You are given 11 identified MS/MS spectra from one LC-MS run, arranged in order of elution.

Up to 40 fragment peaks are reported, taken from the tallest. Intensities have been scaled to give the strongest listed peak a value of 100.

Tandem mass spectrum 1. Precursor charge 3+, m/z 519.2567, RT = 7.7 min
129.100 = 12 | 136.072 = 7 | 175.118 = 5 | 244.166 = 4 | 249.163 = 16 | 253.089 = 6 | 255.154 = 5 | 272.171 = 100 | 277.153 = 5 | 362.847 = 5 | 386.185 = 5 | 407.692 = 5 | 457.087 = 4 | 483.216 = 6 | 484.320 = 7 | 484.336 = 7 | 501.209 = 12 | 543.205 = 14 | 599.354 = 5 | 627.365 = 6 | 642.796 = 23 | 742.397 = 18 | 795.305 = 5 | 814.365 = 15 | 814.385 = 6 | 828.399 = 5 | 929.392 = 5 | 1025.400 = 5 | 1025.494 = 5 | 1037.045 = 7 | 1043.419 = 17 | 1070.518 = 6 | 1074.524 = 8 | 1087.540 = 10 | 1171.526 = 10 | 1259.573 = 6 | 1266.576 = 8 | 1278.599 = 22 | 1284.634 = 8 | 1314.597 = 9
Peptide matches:
- LKTFHDPSQDDPR (90%)
Explained peaks: y1 = 175.118; y2 = 272.171; y7^2 = 407.692; internal-TFHD = 501.209; internal-PSQDD = 543.205; b5 = 627.365; b11^2 = 642.796; b6 = 742.397; y7 = 814.365; y8 = 929.392; b11-18 = 1266.576

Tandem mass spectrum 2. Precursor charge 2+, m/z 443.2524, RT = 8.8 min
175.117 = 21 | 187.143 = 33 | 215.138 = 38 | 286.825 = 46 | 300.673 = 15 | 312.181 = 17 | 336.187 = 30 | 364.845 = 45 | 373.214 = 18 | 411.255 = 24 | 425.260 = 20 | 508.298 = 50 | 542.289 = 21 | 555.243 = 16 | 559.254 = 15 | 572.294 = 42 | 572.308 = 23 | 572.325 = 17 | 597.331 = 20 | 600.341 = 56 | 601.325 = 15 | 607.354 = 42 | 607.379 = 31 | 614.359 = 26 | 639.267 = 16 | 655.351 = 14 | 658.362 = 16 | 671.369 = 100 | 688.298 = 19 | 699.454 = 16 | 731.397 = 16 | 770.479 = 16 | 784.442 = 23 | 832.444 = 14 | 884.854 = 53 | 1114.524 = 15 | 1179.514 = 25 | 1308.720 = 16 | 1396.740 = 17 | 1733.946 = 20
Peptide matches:
- TLVM[+15.9949]IHR (99%)
Explained peaks: y1 = 175.117; a2 = 187.143; b2 = 215.138; y2 = 312.181; y5^2 = 336.187; y3 = 425.260; y4-64 = 508.298; y4 = 572.294; y5 = 671.369; y6 = 784.442

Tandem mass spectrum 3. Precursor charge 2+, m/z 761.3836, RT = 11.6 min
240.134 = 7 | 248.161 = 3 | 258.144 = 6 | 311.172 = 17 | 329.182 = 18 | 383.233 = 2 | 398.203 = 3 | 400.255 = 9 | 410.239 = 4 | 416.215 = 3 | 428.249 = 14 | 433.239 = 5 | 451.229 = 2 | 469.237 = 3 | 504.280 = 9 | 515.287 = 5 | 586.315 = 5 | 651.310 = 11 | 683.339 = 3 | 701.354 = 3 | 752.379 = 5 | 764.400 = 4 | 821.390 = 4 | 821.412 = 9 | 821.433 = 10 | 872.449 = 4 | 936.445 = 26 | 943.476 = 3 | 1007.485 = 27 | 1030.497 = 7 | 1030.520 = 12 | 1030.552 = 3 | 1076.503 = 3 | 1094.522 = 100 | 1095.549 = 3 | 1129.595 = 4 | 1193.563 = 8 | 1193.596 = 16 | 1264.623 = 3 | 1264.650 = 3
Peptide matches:
- GVTAVSADGLM[+15.9949]AGGATK (99%)
Explained peaks: b3-18 = 240.134; y2 = 248.161; b3 = 258.144; b4-18 = 311.172; b4 = 329.182; a5 = 400.255; b5-18 = 410.239; y5-17 = 416.215; b5 = 428.249; y5 = 433.239; y6 = 504.280; b6 = 515.287; b7 = 586.315; y7 = 651.310; y15^2 = 683.339; b8 = 701.354; parent-18^2 = 752.379; y8 = 764.400; y9 = 821.412; y10-64 = 872.449; y10 = 936.445; y11 = 1007.485; y12-64 = 1030.520; y12-18 = 1076.503; y12 = 1094.522; y13 = 1193.596; y14 = 1264.623

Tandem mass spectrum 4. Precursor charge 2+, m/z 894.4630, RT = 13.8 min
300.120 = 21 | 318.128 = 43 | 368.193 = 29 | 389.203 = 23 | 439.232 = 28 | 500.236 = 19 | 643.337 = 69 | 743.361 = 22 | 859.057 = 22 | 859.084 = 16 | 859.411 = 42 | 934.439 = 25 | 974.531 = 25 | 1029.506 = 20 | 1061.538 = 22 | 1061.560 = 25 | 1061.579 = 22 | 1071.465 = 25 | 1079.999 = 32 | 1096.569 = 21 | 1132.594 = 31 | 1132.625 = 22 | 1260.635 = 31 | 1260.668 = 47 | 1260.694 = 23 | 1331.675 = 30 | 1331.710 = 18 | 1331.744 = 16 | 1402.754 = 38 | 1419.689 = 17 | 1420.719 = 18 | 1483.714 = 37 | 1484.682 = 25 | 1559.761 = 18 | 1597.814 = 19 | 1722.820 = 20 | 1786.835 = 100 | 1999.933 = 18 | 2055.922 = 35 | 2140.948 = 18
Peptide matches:
- AGASVAAGAASGITQAAGSAAK (90%)
Explained peaks: b5-18 = 368.193; b6-18 = 439.232; y11 = 974.531; y12 = 1061.560; y13 = 1132.594; y15 = 1260.668; y16 = 1331.675; y17 = 1402.754

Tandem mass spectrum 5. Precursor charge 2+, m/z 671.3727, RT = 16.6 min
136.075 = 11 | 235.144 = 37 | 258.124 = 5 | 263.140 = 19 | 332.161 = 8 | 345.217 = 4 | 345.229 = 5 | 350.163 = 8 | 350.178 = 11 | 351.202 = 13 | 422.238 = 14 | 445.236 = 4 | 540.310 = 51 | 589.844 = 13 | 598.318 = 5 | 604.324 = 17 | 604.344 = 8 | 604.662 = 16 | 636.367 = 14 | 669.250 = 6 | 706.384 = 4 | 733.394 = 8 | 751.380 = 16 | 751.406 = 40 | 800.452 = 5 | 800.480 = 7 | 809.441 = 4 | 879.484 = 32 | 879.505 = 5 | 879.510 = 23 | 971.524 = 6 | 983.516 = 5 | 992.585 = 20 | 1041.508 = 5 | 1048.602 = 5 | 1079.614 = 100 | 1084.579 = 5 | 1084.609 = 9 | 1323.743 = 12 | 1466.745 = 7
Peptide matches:
- YVSLKDTIAGFK (99%)
Explained peaks: immonium Y = 136.075; a2 = 235.144; b2 = 263.140; b3-18 = 332.161; b3 = 350.178; y3 = 351.202; y4 = 422.238; b4-18 = 445.236; y10^2 = 540.310; y11^2 = 589.844; b11^2 = 598.318; y6 = 636.367; b6 = 706.384; y7-18 = 733.394; y7 = 751.406; y8 = 879.484; y9 = 992.585; y10 = 1079.614

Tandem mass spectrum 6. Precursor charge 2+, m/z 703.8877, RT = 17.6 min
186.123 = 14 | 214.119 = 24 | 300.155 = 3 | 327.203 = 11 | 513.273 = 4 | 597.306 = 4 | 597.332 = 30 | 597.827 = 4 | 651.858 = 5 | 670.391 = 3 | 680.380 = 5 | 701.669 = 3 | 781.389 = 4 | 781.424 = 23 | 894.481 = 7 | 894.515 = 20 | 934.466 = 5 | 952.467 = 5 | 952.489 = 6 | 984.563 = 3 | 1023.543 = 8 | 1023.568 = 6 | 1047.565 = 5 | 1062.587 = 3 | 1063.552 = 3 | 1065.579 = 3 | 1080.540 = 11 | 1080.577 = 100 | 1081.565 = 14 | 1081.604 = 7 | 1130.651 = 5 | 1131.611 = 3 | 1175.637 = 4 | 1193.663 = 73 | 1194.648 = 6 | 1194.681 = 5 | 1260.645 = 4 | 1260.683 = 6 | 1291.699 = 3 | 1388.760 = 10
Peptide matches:
- NVIGEITTRFEK (99%)
Explained peaks: a2 = 186.123; b2 = 214.119; internal-IGE = 300.155; b3 = 327.203; b5 = 513.273; y10^2 = 597.332; y5 = 680.380; y6 = 781.424; y7 = 894.515; b9 = 984.563; y8 = 1023.543; y9-17 = 1063.552; y9 = 1080.577; b10 = 1131.611; y10-18 = 1175.637; y10 = 1193.663; b11 = 1260.645

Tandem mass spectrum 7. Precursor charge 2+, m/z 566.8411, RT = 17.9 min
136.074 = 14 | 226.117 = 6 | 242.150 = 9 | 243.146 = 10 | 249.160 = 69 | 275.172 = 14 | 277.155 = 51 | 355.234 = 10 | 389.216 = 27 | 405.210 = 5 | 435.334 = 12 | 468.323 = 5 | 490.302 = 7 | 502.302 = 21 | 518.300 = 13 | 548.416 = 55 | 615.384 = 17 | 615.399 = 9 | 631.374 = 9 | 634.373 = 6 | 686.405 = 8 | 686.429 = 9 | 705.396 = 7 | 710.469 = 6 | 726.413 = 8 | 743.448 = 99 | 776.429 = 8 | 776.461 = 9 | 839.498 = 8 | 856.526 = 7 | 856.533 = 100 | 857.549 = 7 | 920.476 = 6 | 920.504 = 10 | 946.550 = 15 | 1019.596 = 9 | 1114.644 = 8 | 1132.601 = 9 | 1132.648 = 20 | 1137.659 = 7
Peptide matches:
- LYLGAILNKQ (99%)
Explained peaks: immonium Y = 136.074; internal-LGA = 242.150; internal-NK = 243.146; a2 = 249.160; y2 = 275.172; b2 = 277.155; internal-LGAI = 355.234; y3 = 389.216; a5 = 490.302; y4 = 502.302; b5 = 518.300; y5 = 615.384; b6 = 631.374; y6 = 686.429; y7-17 = 726.413; y7 = 743.448; y8-17 = 839.498; y8 = 856.526; y9 = 1019.596

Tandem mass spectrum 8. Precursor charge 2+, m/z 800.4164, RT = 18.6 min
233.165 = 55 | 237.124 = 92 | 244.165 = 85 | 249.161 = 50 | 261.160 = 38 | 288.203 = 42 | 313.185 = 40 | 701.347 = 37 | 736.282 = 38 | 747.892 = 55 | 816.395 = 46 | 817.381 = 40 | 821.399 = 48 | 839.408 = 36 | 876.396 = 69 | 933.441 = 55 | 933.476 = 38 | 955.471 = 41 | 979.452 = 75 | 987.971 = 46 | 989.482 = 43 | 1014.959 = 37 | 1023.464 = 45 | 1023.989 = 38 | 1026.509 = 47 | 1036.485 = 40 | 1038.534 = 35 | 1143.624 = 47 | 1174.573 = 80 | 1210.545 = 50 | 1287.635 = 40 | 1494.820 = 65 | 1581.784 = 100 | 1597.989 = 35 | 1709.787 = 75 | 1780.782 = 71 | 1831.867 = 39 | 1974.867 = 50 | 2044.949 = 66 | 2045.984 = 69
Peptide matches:
- QALINAISQDFSHR (90%)
Explained peaks: b3 = 313.185; y7 = 876.396; y8 = 989.482; y10 = 1174.573; y11 = 1287.635

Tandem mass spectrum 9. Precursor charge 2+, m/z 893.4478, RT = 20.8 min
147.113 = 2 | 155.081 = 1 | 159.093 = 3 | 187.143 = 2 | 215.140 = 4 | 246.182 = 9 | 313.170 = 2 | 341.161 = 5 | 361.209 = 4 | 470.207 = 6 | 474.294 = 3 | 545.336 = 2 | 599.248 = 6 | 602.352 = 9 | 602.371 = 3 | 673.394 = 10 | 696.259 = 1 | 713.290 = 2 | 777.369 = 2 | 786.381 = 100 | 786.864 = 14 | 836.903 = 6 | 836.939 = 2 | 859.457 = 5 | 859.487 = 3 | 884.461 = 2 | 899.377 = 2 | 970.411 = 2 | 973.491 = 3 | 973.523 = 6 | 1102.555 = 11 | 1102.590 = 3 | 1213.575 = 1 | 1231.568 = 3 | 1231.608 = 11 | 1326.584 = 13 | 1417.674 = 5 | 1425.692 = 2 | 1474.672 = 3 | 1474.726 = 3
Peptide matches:
- ITPGWEENWAGALDVK (99%)
Explained peaks: y1 = 147.113; internal-PG = 155.081; immonium W = 159.093; a2 = 187.143; b2 = 215.140; y2 = 246.182; internal-PGW = 341.161; y3 = 361.209; internal-PGWE = 470.207; y4 = 474.294; y5 = 545.336; internal-PGWEE = 599.248; y6 = 602.352; y7 = 673.394; internal-PGWEEN = 713.290; y14-18^2 = 777.369; y14^2 = 786.381; y15^2 = 836.903; y8 = 859.457; y9 = 973.523; y10 = 1102.555; y11-18 = 1213.575; y11 = 1231.608; y12 = 1417.674; b13 = 1425.692

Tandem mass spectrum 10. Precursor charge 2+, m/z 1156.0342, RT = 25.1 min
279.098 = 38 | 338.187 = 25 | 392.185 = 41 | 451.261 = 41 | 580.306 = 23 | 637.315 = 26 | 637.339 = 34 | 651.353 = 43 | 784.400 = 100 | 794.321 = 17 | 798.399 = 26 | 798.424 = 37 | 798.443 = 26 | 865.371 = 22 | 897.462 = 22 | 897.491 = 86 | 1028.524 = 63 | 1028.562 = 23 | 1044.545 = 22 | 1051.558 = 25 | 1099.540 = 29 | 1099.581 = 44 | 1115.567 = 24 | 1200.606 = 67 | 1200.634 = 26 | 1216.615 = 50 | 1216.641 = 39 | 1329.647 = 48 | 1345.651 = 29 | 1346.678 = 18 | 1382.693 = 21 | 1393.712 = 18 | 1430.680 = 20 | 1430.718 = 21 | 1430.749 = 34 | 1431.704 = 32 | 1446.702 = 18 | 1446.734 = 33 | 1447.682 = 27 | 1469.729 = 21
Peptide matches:
- YDLSEDASTETAMIFGELYR (99%)
Explained peaks: b2 = 279.098; y2 = 338.187; b3 = 392.185; y3 = 451.261; y4 = 580.306; y5 = 637.339; y6 = 784.400; b7 = 794.321; y7 = 897.491; y8 = 1028.524; y9 = 1099.581; y10 = 1200.606; y11 = 1329.647; y12 = 1430.680

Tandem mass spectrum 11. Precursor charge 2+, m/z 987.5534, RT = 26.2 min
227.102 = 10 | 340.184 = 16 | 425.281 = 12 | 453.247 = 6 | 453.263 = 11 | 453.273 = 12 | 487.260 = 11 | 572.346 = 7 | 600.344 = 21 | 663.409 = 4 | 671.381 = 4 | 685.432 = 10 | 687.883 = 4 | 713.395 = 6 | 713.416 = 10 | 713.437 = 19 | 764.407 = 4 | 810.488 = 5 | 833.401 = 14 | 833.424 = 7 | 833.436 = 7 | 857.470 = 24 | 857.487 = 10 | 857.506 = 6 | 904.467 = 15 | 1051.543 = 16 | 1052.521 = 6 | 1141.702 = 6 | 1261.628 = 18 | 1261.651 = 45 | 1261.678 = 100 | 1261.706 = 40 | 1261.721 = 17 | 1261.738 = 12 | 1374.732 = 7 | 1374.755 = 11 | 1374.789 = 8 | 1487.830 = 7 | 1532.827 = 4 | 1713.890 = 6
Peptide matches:
- FIPELLPLFAPNVNSFR (99%)
Explained peaks: internal-PE = 227.102; internal-IPEL = 453.273; b4 = 487.260; a5 = 572.346; b5 = 600.344; internal-PELLPL = 663.409; a6 = 685.432; y12^2 = 687.883; b6 = 713.416; b7 = 810.488; y7 = 833.424; y15^2 = 857.470; y8 = 904.467; y9 = 1051.543; y11 = 1261.678; y12 = 1374.755; y13 = 1487.830

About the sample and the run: Peptides were generated by digestion with trypsin. Instrument for these spectra: Q Exactive HF.